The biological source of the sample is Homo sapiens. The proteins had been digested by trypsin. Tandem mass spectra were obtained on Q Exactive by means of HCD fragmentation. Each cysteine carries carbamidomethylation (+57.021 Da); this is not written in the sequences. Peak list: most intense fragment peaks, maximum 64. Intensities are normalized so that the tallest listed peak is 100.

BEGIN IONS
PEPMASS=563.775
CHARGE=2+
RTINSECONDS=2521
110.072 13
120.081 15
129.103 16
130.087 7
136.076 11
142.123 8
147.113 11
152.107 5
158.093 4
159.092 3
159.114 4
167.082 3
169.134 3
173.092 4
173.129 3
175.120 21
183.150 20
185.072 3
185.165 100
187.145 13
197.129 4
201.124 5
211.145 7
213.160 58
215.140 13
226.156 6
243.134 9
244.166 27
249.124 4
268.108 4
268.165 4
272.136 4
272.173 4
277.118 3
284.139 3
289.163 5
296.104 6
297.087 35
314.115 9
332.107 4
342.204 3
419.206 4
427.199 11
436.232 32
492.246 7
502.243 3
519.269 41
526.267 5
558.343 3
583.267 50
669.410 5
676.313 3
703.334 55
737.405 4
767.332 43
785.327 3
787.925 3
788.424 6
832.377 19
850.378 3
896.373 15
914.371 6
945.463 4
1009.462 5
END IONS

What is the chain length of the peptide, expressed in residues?
Residues: 8.

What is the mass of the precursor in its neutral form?
The value is 1125.535 Da, the product of (m/z − 1.00728) and 2.

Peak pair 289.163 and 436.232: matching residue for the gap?
The residue mass of phenylalanine (F) is 147.068, which matches the gap of 147.069.

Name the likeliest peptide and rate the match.
#1 VLEW[+15.9949]M[+15.9949]FNR (90%)

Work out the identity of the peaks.
120.08 = F immonium; 158.09 = y1-17; 159.09 = W immonium; 175.12 = y1; 185.17 = a2; 213.16 = b2; 215.14 = internal LE-28; 243.13 = internal LE; 272.14 = y2-17; 289.16 = y2; 342.20 = b3; 419.21 = y3-17; 436.23 = y3; 519.27 = y4-64; 526.27 = b4-18; 583.27 = y4; 896.37 = y6-18; 1009.46 = y7-18

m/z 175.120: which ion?
m/z 175.120, ion y1, the last residue (R), charge 1+.

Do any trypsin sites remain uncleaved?
No missed sites.